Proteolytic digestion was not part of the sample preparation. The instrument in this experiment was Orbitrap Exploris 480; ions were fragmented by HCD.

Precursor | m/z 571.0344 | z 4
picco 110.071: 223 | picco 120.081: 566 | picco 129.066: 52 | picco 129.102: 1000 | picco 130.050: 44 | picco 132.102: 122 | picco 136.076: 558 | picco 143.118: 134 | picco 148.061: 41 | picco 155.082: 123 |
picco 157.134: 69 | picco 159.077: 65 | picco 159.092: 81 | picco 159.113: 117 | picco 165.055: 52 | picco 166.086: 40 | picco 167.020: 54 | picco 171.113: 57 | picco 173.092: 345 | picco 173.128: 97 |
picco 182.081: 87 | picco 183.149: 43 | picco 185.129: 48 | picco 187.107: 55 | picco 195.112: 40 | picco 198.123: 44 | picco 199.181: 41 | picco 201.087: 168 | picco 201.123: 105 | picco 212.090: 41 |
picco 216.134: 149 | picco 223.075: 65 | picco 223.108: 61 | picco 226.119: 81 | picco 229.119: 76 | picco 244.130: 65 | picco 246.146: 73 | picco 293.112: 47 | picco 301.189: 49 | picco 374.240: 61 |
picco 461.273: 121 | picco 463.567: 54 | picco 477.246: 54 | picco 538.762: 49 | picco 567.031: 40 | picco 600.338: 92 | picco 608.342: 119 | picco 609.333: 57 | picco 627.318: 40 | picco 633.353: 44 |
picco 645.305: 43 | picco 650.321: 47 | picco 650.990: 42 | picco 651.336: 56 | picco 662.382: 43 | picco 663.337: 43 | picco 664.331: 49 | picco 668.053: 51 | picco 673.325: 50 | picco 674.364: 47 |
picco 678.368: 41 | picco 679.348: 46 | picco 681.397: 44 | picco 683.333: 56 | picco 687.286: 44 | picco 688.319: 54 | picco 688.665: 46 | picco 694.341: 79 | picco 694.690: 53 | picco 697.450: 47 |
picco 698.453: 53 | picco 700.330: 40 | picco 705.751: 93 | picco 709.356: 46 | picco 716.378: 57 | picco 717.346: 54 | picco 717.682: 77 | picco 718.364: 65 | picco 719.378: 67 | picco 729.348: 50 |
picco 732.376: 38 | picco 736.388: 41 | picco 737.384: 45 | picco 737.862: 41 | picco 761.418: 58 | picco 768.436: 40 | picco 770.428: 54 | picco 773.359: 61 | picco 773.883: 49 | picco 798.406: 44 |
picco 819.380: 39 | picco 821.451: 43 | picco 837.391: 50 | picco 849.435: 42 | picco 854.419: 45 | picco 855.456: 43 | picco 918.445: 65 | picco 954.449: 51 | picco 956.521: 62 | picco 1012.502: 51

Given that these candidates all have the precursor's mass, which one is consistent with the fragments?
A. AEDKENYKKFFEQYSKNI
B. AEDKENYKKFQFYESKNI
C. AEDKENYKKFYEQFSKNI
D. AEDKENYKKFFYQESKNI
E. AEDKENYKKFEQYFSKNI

Best fit: C
b and y ions that find a matching peak: 11 for A, 11 for B, 15 for C, 12 for D and 13 for E.

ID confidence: 0.99
Assigned peaks: F immonium 120.081 | Y immonium 136.076 | a2 173.092 | b2 201.087 | y1 132.102 | y4 461.273 | y5 608.342 | y16³⁺ 694.341 | b17³⁺ 13C 717.682 | y2-NH3 229.119 | y2 246.146 | y6-NH3 719.378 | y3 374.240 | b12²⁺ 773.359 | y11²⁺ 716.378 | internal FSKN 477.246 | b17³⁺ 717.346 | b15²⁺ 954.449 | b13²⁺ 837.391 | b6 687.286 | y6 736.388 | b10²⁺ 627.318 | b11-NH3²⁺ 700.330